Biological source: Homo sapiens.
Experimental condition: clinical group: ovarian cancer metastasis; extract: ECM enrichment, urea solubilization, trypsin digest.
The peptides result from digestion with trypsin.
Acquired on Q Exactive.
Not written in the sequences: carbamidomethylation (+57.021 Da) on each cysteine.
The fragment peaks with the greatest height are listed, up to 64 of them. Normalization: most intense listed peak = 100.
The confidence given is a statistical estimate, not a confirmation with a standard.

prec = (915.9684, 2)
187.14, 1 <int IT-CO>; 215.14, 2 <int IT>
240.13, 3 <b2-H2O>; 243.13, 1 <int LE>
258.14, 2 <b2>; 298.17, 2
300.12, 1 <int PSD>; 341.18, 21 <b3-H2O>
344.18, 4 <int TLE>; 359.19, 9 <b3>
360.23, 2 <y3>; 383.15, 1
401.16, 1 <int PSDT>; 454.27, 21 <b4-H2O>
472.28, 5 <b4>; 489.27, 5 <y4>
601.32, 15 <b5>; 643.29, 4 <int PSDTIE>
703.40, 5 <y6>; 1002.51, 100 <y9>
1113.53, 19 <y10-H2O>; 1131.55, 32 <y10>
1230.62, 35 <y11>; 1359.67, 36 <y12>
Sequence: [+43.0058]-TITLEVEPSDTIENVK (confidence 90%)
Monoisotopic mass: 1829.9258 Da
Matched intensity: 99%
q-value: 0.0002
Observed mass: 1829.922 Da
Residues the ladder does not order: T1-I2, P8-D10, T11-I12, N14-K16